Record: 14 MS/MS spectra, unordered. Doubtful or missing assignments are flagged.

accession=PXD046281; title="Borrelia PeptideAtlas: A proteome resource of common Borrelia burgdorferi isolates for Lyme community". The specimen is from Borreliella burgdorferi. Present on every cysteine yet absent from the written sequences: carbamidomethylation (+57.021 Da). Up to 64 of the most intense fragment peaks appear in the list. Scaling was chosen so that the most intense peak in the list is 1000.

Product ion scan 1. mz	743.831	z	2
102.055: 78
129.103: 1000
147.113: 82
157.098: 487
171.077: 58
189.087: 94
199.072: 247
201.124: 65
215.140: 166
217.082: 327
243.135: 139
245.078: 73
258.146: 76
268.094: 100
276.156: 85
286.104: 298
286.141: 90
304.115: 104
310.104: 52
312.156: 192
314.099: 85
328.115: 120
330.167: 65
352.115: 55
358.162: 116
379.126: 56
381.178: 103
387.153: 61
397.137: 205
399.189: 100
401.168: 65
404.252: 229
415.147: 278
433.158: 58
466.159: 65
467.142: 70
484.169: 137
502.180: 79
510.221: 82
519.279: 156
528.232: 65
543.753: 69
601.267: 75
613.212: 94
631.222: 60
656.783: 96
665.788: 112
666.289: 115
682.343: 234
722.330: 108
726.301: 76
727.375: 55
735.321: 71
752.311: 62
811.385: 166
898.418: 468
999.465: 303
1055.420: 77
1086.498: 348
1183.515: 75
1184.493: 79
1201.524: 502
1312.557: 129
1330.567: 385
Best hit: (ac)-IEDSTSEYDKEK at M+1 (high, 99%)
Chemical formula: C62H96N14O28
Share of listed intensity explained: 54%
Bond coverage: 11 of 11
Assigned peaks:
129.10  y1-H2O+
1201.52  y10+
898.42  y7+
1330.57  y11+
1086.50  y9+
999.47  y8+
286.10  internal DST-H2O
682.34  y5+
404.25  y3+
811.39  y6+
519.28  y4+
1312.56  y11-H2O+
666.29  y11++ isotope
665.79  y11++
304.12  internal DST
656.78  y11-H2O++
276.16  y2+
147.11  y1+
1184.49  y10-NH3+
102.06  immonium E
258.15  y2-H2O+
1183.52  y10-H2O+
601.27  y10++
543.75  y9++
433.16  internal EDST

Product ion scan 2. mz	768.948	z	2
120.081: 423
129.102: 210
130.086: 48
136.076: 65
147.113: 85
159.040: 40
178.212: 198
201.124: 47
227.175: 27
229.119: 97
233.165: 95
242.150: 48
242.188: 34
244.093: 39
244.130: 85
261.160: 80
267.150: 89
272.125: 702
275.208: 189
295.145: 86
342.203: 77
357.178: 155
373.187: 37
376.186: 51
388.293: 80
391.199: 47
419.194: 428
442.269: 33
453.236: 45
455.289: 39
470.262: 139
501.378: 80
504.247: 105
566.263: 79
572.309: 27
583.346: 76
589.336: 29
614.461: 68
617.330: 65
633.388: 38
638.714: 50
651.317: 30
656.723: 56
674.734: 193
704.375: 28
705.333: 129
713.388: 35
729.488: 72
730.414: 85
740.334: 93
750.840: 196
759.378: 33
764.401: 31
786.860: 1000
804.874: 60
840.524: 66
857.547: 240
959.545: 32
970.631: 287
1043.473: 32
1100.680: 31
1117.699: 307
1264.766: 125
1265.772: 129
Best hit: (ac)-DLFFIQDILIKK at M+2 (fairly high, 90%)
Chemical formula: C75H119N15O19
Share of listed intensity explained: 38%
Bond coverage: 10 of 11
Assigned peaks:
120.08  immonium F
1117.70  y9+
970.63  y8+
857.55  y7+
129.10  y1-H2O+
275.21  y2+
357.18  internal IQD
470.26  internal IQDI
1265.77  y10+ isotope
1264.77  y10+
504.25  internal FIQD
147.11  y1+
501.38  y4+
388.29  y3+
342.20  internal DIL
729.49  y6+
614.46  y5+
840.52  y7-NH3+
130.09  y1-NH3+
455.29  internal DILI
1100.68  y9-NH3+

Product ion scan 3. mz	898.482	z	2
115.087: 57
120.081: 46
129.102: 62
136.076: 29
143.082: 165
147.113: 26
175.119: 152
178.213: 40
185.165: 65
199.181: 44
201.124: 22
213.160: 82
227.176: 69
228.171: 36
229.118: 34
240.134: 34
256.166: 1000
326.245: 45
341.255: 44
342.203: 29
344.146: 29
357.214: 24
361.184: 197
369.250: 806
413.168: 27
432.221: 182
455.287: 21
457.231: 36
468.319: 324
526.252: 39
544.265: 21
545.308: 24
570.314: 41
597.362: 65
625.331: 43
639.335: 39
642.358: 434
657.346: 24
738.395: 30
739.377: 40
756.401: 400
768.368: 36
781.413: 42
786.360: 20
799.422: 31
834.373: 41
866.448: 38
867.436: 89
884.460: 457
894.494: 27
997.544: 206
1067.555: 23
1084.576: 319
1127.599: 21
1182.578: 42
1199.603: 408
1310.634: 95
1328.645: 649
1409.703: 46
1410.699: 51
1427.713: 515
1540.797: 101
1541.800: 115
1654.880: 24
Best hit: (ac)-VIIVEDSIQNPIAGER at M+1 (high, 99%)
Chemical formula: C78H131N21O27
Share of listed intensity explained: 61%
Bond coverage: 13 of 15
Assigned peaks:
1328.65  y12+
1427.71  y13+
884.46  y8+
642.36  y6+
1199.60  y11+
756.40  y7+
1084.58  y10+
997.54  y9+
361.18  y3+
432.22  y4+
175.12  y1+
1541.80  y14+ isotope
1540.80  y14+
1310.63  y12-H2O+
867.44  y8-NH3+
213.16  internal IV
227.18  a2+
185.17  internal IV-CO
1410.70  y13-NH3+
1409.70  y13-H2O+
326.25  internal IIV
625.33  y6-NH3+
1182.58  y11-NH3+
739.38  y7-NH3+
866.45  y8-H2O+
457.23  internal IVED
229.12  internal VE
738.40  y7-H2O+
344.15  internal VED
342.20  internal IVE
545.31  y5+
1067.56  y10-NH3+
201.12  internal SI
455.29  internal IIVE

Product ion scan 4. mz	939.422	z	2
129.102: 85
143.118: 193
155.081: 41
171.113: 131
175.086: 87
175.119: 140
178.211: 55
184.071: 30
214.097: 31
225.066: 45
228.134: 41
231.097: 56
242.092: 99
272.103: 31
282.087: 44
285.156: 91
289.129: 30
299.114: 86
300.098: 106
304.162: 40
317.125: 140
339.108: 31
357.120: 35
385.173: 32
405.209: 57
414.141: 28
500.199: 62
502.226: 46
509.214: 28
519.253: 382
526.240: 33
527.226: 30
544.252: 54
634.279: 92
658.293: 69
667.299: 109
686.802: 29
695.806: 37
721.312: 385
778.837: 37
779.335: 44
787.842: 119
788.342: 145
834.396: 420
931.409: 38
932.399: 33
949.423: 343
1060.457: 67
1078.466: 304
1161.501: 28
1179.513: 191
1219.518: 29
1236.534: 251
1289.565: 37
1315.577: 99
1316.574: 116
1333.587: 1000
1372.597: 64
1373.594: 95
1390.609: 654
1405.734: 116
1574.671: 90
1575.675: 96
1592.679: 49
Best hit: GLNW(ox)GPGTEDISDNTER at M+1 (high, 99%)
Chemical formula: C77H117N23O32
Share of listed intensity explained: 86%
Bond coverage: 15 of 16
Assigned peaks:
1333.59  y12+
1390.61  y13+
834.40  y7+
721.31  y6+
519.25  y4+
949.42  y8+
1078.47  y9+
1236.53  y11+
143.12  a2+
1179.51  y10+
788.34  y14-H2O++ isotope
175.12  y1+
317.13  internal NW(ox)
171.11  b2+
787.84  y14-H2O++
1316.57  y12-H2O+ isotope
667.30  y12++
1315.58  y12-H2O+
1575.68  y14-H2O+ isotope
1373.59  y13-NH3+
634.28  y5+
285.16  b3+
1574.67  y14-H2O+
658.29  y12-H2O++
1060.46  y9-H2O+
1372.60  y13-H2O+
500.20  internal PGTED
405.21  y3+
231.10  internal TE
544.25  b5+
1592.68  y14+
502.23  y4-NH3+
228.13  internal LN
155.08  internal GP
304.16  y2+
931.41  y8-H2O+
695.81  y13++
526.24  b5-H2O+
932.40  y8-NH3+
385.17  internal PGTE
289.13  internal NW(ox)-CO
527.23  b5-NH3+
1219.52  y11-NH3+
686.80  y13-H2O++
1161.50  y10-H2O+

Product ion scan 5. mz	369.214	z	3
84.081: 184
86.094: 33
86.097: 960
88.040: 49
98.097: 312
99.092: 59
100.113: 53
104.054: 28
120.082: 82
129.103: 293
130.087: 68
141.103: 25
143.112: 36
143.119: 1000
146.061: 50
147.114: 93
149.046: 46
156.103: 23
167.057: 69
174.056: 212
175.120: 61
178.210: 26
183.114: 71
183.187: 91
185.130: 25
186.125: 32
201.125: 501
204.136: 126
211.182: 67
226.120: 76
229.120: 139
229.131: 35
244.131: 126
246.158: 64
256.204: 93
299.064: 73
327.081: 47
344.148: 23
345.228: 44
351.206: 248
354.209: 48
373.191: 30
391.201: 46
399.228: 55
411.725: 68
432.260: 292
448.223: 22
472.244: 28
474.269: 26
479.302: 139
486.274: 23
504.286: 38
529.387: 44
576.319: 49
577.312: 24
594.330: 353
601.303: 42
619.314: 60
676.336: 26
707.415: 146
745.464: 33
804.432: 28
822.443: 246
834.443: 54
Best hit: (ac)-KIN(deam)LMKSTK (fairly high, 90%)
Chemical formula: C48H88N12O15S
Share of listed intensity explained: 58%
Bond coverage: 4 of 8
Assigned peaks:
143.12  a1+
86.10  immonium L/I
201.13  internal IN(deam)-CO
594.33  y5+
129.10  y1-H2O+
822.44  y7+
84.08  immonium K-NH3
707.42  y6+
229.12  internal IN(deam)
147.11  y1+
256.20  a2+
411.73  y7++
130.09  y1-NH3+
399.23  b3+
576.32  y5-H2O+
354.21  y6++
804.43  y7-H2O+
104.05  immonium M
448.22  internal MKST

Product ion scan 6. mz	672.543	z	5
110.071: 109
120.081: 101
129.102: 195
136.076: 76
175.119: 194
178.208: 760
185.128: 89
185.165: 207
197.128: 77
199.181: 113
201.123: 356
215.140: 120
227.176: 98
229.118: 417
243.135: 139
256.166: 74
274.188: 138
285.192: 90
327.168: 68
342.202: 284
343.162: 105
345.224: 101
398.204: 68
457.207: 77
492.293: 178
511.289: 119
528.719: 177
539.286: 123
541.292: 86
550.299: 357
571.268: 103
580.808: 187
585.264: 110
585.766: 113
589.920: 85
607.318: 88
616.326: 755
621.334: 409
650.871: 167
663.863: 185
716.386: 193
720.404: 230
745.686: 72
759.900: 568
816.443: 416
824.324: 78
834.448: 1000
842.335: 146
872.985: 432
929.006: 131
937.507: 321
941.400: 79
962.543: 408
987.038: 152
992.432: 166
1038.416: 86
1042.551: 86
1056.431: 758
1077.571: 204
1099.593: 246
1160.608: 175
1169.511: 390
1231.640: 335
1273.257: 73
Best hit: no peptide assigned

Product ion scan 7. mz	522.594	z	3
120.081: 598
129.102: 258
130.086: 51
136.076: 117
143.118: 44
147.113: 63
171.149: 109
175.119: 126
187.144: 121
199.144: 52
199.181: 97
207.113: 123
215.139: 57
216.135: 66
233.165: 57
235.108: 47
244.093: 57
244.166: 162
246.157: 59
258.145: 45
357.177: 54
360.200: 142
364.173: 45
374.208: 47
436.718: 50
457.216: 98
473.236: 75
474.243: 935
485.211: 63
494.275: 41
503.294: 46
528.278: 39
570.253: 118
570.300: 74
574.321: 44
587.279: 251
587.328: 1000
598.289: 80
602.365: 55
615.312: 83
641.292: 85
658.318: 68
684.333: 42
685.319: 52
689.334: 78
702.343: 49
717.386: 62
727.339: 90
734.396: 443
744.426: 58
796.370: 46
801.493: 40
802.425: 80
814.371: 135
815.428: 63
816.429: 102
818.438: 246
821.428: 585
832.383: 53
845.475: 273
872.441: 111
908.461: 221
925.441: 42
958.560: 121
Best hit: (ac)-SKVDN(deam)ASSFLNNAR (fairly high, 90%)
Chemical formula: C65H104N20O25
Share of listed intensity explained: 51%
Bond coverage: 9 of 13
Assigned peaks:
587.33  y5+
474.24  y4+
120.08  immonium F
821.43  y7+
734.40  y6+
908.46  y8+
360.20  y3+
175.12  y1+
207.11  internal SF-CO
457.22  y4-NH3+
570.30  y5-NH3+
246.16  y2+
235.11  internal SF
258.15  b2+

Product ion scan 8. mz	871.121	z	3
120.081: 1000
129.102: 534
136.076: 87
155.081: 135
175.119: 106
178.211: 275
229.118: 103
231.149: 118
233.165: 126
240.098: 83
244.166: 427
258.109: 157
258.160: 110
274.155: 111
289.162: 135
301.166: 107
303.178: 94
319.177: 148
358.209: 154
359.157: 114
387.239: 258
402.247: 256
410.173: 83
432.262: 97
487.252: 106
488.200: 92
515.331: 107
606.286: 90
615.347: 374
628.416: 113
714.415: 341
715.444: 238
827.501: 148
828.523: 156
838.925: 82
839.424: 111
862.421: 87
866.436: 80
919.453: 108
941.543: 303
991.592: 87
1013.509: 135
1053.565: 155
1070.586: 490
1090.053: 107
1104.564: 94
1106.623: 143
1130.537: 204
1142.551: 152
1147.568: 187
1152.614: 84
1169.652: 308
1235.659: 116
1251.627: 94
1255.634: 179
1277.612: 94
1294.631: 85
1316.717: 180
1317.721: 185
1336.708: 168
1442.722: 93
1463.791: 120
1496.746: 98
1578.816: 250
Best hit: unknown

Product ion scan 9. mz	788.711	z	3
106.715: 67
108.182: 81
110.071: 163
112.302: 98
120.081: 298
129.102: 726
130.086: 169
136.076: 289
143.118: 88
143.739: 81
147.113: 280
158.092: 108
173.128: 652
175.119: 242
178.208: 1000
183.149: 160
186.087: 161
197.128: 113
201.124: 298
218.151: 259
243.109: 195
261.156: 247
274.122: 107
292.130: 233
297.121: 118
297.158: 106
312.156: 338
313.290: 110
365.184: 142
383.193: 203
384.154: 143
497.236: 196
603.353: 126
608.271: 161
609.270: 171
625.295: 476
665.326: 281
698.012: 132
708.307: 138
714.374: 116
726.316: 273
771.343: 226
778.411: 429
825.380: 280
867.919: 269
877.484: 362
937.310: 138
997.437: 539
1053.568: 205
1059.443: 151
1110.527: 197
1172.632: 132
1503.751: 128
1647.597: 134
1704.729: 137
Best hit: no peptide assigned

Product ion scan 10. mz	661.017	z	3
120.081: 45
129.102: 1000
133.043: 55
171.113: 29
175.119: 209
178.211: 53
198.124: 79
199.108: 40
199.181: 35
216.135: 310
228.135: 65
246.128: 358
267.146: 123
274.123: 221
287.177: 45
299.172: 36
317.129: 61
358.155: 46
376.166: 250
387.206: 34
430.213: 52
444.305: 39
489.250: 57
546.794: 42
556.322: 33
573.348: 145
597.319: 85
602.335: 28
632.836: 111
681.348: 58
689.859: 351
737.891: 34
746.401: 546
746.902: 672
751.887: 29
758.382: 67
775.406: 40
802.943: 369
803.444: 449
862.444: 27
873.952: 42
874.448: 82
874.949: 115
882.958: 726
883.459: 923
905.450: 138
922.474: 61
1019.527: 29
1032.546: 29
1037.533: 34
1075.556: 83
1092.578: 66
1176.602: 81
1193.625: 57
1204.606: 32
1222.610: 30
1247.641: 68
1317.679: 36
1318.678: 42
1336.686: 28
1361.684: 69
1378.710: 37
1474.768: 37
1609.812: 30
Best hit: SKCIINATGIFSDEIRR at M+1 (high, 99%)
Chemical formula: C84H142N26O27S
Share of listed intensity explained: 82%
Bond coverage: 12 of 16
Assigned peaks:
883.46  y15++ isotope
882.96  y15++
746.90  y13++ isotope
746.40  y13++
803.44  y14++ isotope
802.94  y14++
246.13  internal CI-CO
689.86  y12++
216.14  b2+
376.17  b3+
274.12  internal CI
175.12  y1+
573.35  y4+
905.45  y7-NH3+
874.95  y15-NH3++ isotope
632.84  y11++
597.32  y10++
1075.56  y9-NH3+
874.45  y15-NH3++
1176.60  y10-NH3+
198.12  b2-H2O+
1361.68  y12-NH3+
1247.64  y11-NH3+
758.38  y6-NH3+
1092.58  y9+
228.14  internal IN
922.47  y7+
681.35  y12-NH3++
489.25  b4+
1193.63  y10+
133.04  immonium C(cam)
358.16  b3-H2O+
120.08  immonium F
287.18  y4++
873.95  y15-H2O++
546.79  y9++
199.11  b2-NH3+
775.41  y6+
444.31  y3+
1378.71  y12+
1474.77  y13-NH3+
299.17  internal INA
737.89  y13-NH3++
387.21  internal CII
556.32  y4-NH3+
171.11  internal GI
602.34  b5+

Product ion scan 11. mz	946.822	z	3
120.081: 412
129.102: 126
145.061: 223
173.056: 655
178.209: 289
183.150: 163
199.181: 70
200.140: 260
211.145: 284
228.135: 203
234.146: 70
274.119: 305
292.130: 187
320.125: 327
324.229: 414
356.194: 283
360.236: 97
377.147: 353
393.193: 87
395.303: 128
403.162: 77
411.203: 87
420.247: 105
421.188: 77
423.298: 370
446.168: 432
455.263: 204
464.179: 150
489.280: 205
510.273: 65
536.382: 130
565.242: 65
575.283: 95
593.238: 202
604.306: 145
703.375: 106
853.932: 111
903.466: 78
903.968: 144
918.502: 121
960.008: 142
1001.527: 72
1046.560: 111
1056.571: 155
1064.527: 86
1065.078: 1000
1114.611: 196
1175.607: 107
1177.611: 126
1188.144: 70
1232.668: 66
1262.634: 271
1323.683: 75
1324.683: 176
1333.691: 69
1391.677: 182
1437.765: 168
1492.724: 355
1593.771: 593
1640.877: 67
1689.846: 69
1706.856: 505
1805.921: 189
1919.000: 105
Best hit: (ac)-EFGSFVPILVLTTESEQSKVDEGRK at M+1 (high, 99%)
Chemical formula: C126H201N31O43
Share of listed intensity explained: 59%
Bond coverage: 17 of 24
Assigned peaks:
1065.08  y19++
1593.77  y14+
1706.86  y15+
324.23  internal PIL
120.08  immonium F
423.30  internal VPIL
1492.72  y13+
274.12  internal FGS-H2O
211.15  internal PI
1262.63  y11+
145.06  internal GS
489.28  y4+
1114.61  y20++
1805.92  y16+
292.13  internal FGS
1391.68  y12+
183.15  internal PI-CO
1056.57  y19-NH3++
604.31  y5+
903.97  y16++ isotope
960.01  y17++
536.38  internal PILVL
129.10  y1-H2O+
918.50  y8+
853.93  y15++
1046.56  y9+
1175.61  y10+
703.38  y6+
1919.00  y17+
360.24  y3+
903.47  y16++
1188.14  y21++

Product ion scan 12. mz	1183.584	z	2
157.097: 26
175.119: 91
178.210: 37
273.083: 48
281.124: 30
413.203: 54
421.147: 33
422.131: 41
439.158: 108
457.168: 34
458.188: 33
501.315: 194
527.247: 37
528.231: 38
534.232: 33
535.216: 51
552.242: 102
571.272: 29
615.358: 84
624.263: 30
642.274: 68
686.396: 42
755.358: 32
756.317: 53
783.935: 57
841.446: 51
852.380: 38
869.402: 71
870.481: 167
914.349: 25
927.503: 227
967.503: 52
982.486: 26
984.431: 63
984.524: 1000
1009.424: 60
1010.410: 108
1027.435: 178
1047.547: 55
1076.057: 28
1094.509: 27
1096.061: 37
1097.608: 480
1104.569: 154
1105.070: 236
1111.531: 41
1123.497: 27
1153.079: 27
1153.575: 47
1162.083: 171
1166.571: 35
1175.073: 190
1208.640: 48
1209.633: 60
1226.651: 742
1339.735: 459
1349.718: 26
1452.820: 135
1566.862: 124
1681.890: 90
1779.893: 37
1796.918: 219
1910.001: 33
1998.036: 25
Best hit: (ac)-DGGPSLDDNLIEIGGPSANPTKR at M+1 (high, 99%)
Chemical formula: C99H161N29O38
Share of listed intensity explained: 72%
Bond coverage: 18 of 22
Assigned peaks:
984.52  y10+
1226.65  y12+
1097.61  y11+
1339.74  y13+
1105.07  y22++ isotope
927.50  y9+
1796.92  y17+
501.32  y4+
870.48  y8+
1104.57  y22++
1452.82  y14+
1566.86  y15+
175.12  y1+
1681.89  y16+
615.36  y5+
642.27  internal PSLDDN
1209.63  y12-NH3+
783.94  y15++
1047.55  y20++
413.20  internal PSLD
967.50  y10-NH3+
841.45  y16++
1208.64  y12-H2O+
686.40  y6+
528.23  internal PSLDD
1779.89  y17-NH3+
458.19  internal LDDN
1910.00  y18+
1076.06  y21++

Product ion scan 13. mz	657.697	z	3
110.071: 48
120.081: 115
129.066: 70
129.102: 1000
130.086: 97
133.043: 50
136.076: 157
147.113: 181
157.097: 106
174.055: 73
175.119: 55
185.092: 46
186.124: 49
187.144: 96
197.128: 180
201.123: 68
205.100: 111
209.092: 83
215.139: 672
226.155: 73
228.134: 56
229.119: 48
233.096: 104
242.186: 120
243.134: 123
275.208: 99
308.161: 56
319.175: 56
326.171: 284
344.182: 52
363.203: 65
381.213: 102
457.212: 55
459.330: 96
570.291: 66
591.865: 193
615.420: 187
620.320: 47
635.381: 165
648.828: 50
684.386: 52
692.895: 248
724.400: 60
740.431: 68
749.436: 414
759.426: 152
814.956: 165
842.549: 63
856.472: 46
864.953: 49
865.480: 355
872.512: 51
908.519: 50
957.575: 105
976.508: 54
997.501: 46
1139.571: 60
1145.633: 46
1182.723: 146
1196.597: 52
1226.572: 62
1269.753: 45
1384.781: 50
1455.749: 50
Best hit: (pyro)-EITM(ox)LDSPKDNIGVALKK at M+1 (high, 99%)
Chemical formula: C86H148N22O28S
Share of listed intensity explained: 48%
Bond coverage: 11 of 17
Assigned peaks:
129.10  y1-H2O+
749.44  y14++
326.17  b3+
692.90  y13++
591.87  y11++
615.42  y6+
147.11  y1+
197.13  a2+
635.38  y12++
1182.72  y11+
957.58  y9+
275.21  y2+
130.09  y1-NH3+
459.33  y4+
740.43  y14-H2O++
842.55  y8+
308.16  b3-H2O+
228.13  internal GVA
684.39  y13-NH3++
1384.78  y13+
1269.75  y12+

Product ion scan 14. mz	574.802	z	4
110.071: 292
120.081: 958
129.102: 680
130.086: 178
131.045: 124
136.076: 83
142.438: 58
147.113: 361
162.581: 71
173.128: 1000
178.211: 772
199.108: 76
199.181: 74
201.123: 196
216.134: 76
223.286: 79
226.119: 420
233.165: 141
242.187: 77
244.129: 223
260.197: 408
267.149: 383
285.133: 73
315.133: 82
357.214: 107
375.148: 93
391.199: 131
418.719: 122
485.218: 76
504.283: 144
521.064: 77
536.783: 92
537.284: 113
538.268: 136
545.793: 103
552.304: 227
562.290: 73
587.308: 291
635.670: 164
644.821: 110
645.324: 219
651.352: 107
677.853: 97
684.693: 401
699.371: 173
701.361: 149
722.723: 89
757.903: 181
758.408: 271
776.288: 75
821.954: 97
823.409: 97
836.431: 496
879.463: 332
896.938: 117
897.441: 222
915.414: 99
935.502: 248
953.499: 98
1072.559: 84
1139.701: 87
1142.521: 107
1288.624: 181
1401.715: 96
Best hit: (ac)-SIFFDKLIDTHVHFYELK at M+2 (high, 99%)
Chemical formula: C111H160N24O29
Share of listed intensity explained: 61%
Bond coverage: 15 of 17
Assigned peaks:
120.08  immonium F
129.10  y1-H2O+
836.43  y6+
260.20  y2+
684.69  y16+++
147.11  y1+
879.46  y14++
110.07  immonium H
587.31  y9++
758.41  y12++ isotope
935.50  y7+
552.30  y4+
244.13  internal DK
645.32  y10++ isotope
757.90  y12++
1288.62  y10+
130.09  y1-NH3+
699.37  y5+
635.67  y15+++
701.36  y11++
504.28  internal FDKL
538.27  internal FFDK
391.20  internal FDK
418.72  y6++
537.28  y8++ isotope
644.82  y10++
357.21  internal DKL
821.95  y13++
1401.72  y11+
536.78  y8++
1072.56  y8+
136.08  immonium Y
242.19  y2-H2O+
216.13  internal DK-CO
285.13  internal HF